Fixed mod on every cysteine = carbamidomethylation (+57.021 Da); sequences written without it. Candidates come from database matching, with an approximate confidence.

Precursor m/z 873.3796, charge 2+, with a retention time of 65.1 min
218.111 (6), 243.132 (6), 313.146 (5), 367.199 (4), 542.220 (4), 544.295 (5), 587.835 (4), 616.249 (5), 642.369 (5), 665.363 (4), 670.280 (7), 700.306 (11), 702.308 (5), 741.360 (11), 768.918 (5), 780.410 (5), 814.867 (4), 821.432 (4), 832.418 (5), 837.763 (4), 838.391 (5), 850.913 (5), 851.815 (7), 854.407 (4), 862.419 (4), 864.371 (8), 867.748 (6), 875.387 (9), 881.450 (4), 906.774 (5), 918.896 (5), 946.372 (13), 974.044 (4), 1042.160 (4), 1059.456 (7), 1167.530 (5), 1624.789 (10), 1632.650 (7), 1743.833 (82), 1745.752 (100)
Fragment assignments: b6-NH3 at 670.280, y6 at 700.306, parent-H2O^2 at 864.371, y8 at 946.372, y9 at 1059.456, y14 at 1632.650, parent at 1745.752
Matches:
1. LGIENCLMDGTWEHA: 90%
Molecular formula: C74H112N20O25S2
Theoretical neutral mass: 1744.7549 Da
Matched intensity: 38%
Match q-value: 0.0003
Observed mass: 1744.745 Da

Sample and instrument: Proteins were digested with trypsin.